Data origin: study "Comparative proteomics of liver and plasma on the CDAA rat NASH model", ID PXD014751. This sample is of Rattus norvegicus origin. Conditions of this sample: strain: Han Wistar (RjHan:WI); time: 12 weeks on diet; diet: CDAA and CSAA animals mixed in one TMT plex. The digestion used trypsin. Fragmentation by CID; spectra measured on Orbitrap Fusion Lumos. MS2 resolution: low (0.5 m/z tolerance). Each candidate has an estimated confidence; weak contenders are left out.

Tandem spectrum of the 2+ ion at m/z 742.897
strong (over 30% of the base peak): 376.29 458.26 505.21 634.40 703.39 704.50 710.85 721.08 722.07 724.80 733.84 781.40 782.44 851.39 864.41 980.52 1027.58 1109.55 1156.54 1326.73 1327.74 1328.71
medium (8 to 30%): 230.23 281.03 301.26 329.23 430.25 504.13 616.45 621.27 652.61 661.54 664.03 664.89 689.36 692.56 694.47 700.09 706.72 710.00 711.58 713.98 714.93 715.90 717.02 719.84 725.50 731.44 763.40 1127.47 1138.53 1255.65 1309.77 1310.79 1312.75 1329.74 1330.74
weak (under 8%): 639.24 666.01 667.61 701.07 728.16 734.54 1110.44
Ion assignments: 301.26 a1, 329.23 b1, 376.29 y1, 430.25 a2, 458.26 b2, 505.21 y2, 621.27 b3, 634.40 y3, 733.84 precursor-H2O^2, 763.40 y4, 851.39 b5, 864.41 y5, 980.52 b6, 1027.58 y6, 1109.55 b7, 1110.44 b7+i, 1138.53 y7-H2O, 1156.54 y7
What it could be:
1. (+229.16)-VEYTEEEK(+229.16) (secure, 99%)
PTMs: a TMT 6/10/11-plex tag on the N-terminus and a TMT 6/10/11-plex tag on K8
Calculated monoisotopic mass: 1483.7812 Da
Share of listed intensity explained: 46%
Cleavages seen: 7 of 7
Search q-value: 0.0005
Source protein: Phenylalanine-4-hydroxylase (Pah, P04176)
Location: 177-184
Precursor neutral mass: 1483.779 Da